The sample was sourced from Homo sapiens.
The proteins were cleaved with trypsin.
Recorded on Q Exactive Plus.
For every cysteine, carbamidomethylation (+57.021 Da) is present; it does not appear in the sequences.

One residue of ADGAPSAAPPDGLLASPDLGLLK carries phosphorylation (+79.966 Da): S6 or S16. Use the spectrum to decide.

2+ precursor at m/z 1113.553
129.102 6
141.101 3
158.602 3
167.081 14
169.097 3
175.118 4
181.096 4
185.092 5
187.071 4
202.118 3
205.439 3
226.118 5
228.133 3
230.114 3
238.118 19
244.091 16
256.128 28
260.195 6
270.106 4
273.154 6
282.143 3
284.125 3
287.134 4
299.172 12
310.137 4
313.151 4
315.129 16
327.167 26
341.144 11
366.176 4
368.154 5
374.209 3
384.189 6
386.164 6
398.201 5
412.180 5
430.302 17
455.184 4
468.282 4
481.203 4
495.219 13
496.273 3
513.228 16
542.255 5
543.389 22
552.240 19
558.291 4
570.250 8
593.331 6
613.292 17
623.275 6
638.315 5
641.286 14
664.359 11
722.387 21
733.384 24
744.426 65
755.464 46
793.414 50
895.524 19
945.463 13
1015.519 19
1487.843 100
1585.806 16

b8 at 641.286, y15^2+ at 793.414 and y15 at 1585.806: consistent with S16, not with S6. Position of the modification: S16. Written out: ADGAPSAAPPDGLLAS[Phospho]PDLGLLK.

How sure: near certain, 99%
Assigned peaks: y1-H2O (129.102) | int AP-CO (141.101) | int PS-H2O (167.081) | int AP (169.097) | int PS (185.092) | b2 (187.071) | int GAP (226.118) | int SAA (230.114) | int APS-H2O (238.118) | b3 (244.091) | int APS (256.128) | y2 (260.195) | int PDG (270.106) | a4 (287.134) | int PPD (310.137) | int GAPS (313.151) | b4 (315.129) | int APSA (327.167) | int DGAP (341.144) | a5 (384.189) | b5 (412.180) | y4 (430.302) | b6-H2O (481.203) | int PDGLL (496.273) | a7 (542.255) | y5 (543.389) | b7-H2O (552.240) | b7 (570.250) | int PPDGLL (593.331) | a8 (613.292) | b8-H2O (623.275) | b8 (641.286) | y15-H3PO4^2+ (744.426) | y7 (755.464) | y15^2+ (793.414) | y9-H3PO4 (895.524) | y15-H3PO4 (1487.843) | y15 (1585.806)